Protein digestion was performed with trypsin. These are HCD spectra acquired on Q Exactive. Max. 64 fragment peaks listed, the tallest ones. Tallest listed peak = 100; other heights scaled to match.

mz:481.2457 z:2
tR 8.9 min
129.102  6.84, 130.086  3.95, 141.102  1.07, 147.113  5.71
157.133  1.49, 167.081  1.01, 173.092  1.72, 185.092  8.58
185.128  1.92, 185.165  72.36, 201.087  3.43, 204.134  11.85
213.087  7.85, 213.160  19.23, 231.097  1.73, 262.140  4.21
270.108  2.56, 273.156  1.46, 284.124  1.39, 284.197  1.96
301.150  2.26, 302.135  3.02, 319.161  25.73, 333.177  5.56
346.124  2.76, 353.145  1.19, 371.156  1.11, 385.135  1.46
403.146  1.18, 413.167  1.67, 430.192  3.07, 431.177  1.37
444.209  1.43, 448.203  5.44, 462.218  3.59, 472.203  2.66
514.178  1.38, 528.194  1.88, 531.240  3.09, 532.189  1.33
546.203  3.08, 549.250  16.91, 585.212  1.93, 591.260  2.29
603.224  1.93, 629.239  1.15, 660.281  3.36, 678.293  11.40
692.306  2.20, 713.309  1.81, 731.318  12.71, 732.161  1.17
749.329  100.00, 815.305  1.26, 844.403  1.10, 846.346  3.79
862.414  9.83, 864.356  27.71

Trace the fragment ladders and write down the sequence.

A precursor at m/z 481.2457 with charge 2+ means a neutral mass of 960.477 Da.

y series, C-terminal end first, starting from the mass of water plus a proton (19.018):
y1 147.113: +128.095 = K
y2 204.134: +57.021 = G
y3 319.161: +115.027 = a gap consistent with D
y4 448.203: +129.042 = E
y5 549.250: +101.047 = T
y6 678.293: +129.043 = E
y7 749.329: +71.036 = A
y8 862.414: +113.085 = L/I
Between the last y ion and the whole peptide (MH+): 99.07 = V

Stepping through the b ions from the N-terminus, beginning from a proton (1.007):
b2 213.160: +212.153 = a gap, perhaps L/I + V
b3 284.197: +71.037 = A

These singly charged ions give only part of the sequence: VLAETE{115.027}GK. Mass does not tell L from I, so L stands for either.

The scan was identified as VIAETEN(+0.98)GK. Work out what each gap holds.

115.027 = N(+0.98) (calculated 115.027)
Whole peptide: calculated 960.476 Da, measured 960.477.

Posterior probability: 99%
Peaks accounted for: 147.113 = y1 | 204.134 = y2 | 319.161 = y3 | 448.203 = y4 | 549.250 = y5 | 678.293 = y6 | 749.329 = y7 | 862.414 = y8 | 213.160 = b2 | 284.197 = b3 | 129.102 = y1-H2O | 130.086 = y1-NH3 | 301.150 = y3-H2O | 302.135 = y3-NH3 | 430.192 = y4-H2O | 431.177 = y4-NH3 | 531.240 = y5-H2O | 660.281 = y6-H2O | 731.318 = y7-H2O | 844.403 = y8-H2O | 185.165 = a2 | 157.133 = int(IA-CO) | 173.092 = int(AE-CO) | 185.128 = int(IA) | 201.087 = int(AE) | 213.087 = int(ET-H2O) | 231.097 = int(ET) | 346.124 = int(TEN(+0.98)) | 403.146 = int(TEN(+0.98)G)